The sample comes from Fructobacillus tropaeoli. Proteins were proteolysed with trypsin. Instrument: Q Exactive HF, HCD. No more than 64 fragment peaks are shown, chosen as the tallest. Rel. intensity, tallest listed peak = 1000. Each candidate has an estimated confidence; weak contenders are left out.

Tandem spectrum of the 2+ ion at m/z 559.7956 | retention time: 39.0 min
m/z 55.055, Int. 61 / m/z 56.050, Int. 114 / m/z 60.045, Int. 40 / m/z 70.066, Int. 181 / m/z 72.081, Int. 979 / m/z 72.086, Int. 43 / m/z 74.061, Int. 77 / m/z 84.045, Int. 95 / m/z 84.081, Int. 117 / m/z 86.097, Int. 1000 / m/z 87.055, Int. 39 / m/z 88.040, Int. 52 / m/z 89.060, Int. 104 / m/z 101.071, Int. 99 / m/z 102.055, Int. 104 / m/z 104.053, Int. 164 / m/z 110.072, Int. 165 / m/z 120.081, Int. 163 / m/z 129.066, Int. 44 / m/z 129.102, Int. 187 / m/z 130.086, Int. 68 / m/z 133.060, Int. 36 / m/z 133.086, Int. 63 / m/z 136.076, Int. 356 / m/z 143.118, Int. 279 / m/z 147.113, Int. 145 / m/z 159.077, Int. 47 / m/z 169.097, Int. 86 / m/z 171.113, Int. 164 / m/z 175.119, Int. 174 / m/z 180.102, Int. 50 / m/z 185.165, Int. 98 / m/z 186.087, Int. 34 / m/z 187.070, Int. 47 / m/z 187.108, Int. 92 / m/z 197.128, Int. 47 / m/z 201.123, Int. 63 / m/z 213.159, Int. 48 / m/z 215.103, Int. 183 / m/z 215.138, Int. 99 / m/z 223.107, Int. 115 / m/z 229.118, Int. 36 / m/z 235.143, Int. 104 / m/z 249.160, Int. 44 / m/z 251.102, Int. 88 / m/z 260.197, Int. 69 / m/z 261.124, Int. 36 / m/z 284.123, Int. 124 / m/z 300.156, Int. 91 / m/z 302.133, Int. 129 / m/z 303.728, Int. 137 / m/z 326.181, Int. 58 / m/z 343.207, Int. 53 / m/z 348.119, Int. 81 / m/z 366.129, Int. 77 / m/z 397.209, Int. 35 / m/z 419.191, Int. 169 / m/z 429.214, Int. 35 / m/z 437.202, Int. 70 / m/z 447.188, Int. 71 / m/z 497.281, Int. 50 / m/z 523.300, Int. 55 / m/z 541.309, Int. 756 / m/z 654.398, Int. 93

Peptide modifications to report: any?
Negative.

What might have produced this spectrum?
VDSYIPTPAR (99%)

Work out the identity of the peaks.
60.045	immonium S
70.066	immonium P
72.081	immonium V
74.061	immonium T
86.097	immonium L/I
88.040	immonium D
136.076	immonium Y
169.097	int(PA)
175.119	y1
187.108	a2
215.103	b2
223.107	int(SY-CO)
251.102	int(SY)
284.123	b3-H2O
302.133	b3
326.181	y3-NH3
343.207	y3
348.119	int(DSY-H2O)
366.129	int(DSY)
447.188	b4-H2O
523.300	y5-H2O
541.309	y5
654.398	y6

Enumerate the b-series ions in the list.
b2 and b3.

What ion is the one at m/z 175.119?
At m/z 175.119: y1, corresponding to the last residue (R), charge 1+.